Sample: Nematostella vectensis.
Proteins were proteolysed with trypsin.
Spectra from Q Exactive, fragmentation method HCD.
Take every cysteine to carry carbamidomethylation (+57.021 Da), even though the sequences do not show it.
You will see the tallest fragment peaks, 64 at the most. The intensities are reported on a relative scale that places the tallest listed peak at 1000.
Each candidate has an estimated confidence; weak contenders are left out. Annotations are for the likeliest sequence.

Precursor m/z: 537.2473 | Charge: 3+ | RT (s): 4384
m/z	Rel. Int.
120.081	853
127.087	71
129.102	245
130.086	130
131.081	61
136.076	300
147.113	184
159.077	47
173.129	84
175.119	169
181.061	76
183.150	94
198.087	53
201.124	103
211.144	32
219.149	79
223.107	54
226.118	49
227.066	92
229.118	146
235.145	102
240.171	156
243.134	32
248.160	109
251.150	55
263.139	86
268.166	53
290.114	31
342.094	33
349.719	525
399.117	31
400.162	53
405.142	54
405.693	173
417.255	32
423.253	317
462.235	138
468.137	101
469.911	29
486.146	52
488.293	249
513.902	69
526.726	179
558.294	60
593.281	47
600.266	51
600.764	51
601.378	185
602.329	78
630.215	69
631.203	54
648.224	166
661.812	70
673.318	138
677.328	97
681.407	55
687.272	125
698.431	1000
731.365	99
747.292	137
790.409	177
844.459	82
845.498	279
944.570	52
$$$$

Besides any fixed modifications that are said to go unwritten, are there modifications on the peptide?
Nope.

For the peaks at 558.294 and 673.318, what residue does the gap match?
The distance between the peaks is 115.024, which fits the residue mass of aspartate (D), 115.027.

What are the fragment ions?
147.11 [y(1) +K] | 248.16 [y(2) +T] | 558.29 [y(4) +FY] | 673.32 [y(5) +D] | 405.69 [y(6)²⁺ +H] | 462.24 [y(7)²⁺ +L] | 593.28 [y(9)²⁺ +FD] | 661.81 [y(10)²⁺ +H] | 159.08 [b(2) +AS] | 687.27 [b(6)] | 526.73 [b(9)²⁺ +LHD] | 600.27 [b(10)²⁺ +F] | 129.10 [y(1)-H2O] | 130.09 [y(1)-NH3] | 131.08 [a(2)] | 400.16 [int. HFD] | 120.08 [imm. F] | 136.08 [imm. Y] | 600.76 [b(10)²⁺+i]

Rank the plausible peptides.
ASEHFDLHDFYTK
Reliability: 0.99

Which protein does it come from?
Exportin-2 (NEMVEDRAFT_v1g185581, A7S4K7), residues 409 to 421.

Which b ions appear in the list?
b2, b6, b9 and b10.